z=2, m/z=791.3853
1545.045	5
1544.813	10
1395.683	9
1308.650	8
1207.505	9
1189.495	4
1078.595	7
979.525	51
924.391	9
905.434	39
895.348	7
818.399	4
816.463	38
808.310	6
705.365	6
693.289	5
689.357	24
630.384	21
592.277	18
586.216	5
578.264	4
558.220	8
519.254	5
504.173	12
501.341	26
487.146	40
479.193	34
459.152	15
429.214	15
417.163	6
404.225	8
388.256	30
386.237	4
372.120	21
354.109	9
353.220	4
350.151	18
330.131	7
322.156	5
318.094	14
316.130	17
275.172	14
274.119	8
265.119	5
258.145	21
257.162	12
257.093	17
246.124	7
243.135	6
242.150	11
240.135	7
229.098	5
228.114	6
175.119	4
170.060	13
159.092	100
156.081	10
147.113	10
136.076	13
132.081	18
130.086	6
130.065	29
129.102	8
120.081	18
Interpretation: WSDDVYWEILQK - 0.99
PTMs: none; Elemental formula: C75H104N16O22; Theoretical neutral mass: 1580.7511 Da; Backbone bonds with an ion: 10 of 11; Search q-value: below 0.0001; Order taken from the database: none
Interpreted peaks:
1545.045	5 ?
1544.813	10 ?
1395.683	9 y11
1308.650	8 y10
1207.505	9 ?
1189.495	4 ?
1078.595	7 y8
979.525	51 y7
924.391	9 ?
905.434	39 ?
895.348	7 ?
818.399	4 ?
816.463	38 y6
808.310	6 ?
705.365	6 ?
693.289	5 ?
689.357	24 ?
630.384	21 y5
592.277	18 internal YWEI
586.216	5 ?
578.264	4 internal VYWE
558.220	8 ?
519.254	5 ?
504.173	12 b4
501.341	26 y4
487.146	40 ?
479.193	34 internal YWE
459.152	15 ?
429.214	15 internal WEI
417.163	6 internal SDDV
404.225	8 ?
388.256	30 y3
386.237	4 ?
372.120	21 ?
354.109	9 ?
353.220	4 ?
350.151	18 internal YW
330.131	7 internal DDV
322.156	5 internal YW-CO
318.094	14 internal SDD
316.130	17 internal WE
275.172	14 y2
274.119	8 b2
265.119	5 ?
258.145	21 y2-NH3
257.162	12 y2-H2O
257.093	17 ?
246.124	7 a2
243.135	6 internal EI
242.150	11 internal LQ
240.135	7 ?
229.098	5 ?
228.114	6 ?
175.119	4 ?
170.060	13 ?
159.092	100 immonium W
156.081	10 ?
147.113	10 y1
136.076	13 immonium Y
132.081	18 ?
130.086	6 y1-NH3
130.065	29 ?
129.102	8 y1-H2O
120.081	18 ?
Probably mixed in: EYFEAHFPADFISEGLDQTR, 3+, precursor 791.37. Ions: 175.119 (y1) | 404.225 (y3) | 519.254 (y4) | 689.357 (y6) | 818.399 (y7) | 905.434 (y8) | 924.391 (b7) | 1207.505 (b10)

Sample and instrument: Sample conditions: organism: Treponema phagedenis; material: cell pellet. Digest: trypsin. The instrument in this experiment was Q Exactive.